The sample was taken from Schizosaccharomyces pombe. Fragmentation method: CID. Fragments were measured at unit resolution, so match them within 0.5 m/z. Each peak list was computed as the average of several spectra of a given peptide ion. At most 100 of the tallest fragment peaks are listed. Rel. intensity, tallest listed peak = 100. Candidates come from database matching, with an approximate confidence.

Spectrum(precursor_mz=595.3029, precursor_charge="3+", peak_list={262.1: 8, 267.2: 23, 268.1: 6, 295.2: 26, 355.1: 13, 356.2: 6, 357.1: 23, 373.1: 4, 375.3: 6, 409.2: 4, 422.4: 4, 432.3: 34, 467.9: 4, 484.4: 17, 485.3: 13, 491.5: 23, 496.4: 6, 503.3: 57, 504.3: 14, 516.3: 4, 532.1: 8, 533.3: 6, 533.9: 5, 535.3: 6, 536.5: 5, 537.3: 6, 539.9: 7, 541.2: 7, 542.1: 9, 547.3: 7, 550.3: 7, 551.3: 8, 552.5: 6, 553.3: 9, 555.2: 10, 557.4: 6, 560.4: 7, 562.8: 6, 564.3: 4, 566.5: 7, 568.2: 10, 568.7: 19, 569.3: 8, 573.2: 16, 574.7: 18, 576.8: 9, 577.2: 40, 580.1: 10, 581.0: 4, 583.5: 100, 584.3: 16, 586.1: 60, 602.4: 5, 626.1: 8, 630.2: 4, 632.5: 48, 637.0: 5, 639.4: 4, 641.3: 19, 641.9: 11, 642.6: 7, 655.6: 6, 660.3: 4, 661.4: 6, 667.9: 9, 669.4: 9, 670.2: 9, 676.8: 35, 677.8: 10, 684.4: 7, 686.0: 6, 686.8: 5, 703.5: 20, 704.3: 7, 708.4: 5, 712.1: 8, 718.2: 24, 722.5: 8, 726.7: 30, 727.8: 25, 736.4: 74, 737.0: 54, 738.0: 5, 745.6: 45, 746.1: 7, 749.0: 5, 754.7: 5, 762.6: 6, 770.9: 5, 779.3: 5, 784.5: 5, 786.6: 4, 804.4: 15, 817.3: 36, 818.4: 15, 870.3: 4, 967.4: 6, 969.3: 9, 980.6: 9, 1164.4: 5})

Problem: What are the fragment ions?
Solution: y5 = 503.3; b10-H2O++ = 632.5; y13++ = 745.6; b6 = 817.3; b11++ = 676.8; y4 = 432.3; b2 = 295.2; a2 = 267.2; y7 = 703.5; b10++ = 641.3; y9++ = 484.4; y8 = 804.4; b6 M+1 = 818.4; y5 M+1 = 504.3; b4 = 555.2; b11-H2O++ = 667.9; b7 = 980.6; y2 = 262.1; b4-H2O = 537.3; y3 = 375.3; y6 = 602.4; y10++ = 533.9

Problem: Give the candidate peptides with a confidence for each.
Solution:
1) FFPYYVYTTVAGIDK, probability 0.99

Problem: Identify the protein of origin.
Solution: Probable proteasome subunit beta type-6 (pam1, Q9UQY2), residues 105 to 119.

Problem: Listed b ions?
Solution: b2, b4, b6, b7, b10 and b11.

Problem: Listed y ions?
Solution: y2, y3, y4, y5, y6, y7, y8, y9, y10 and y13.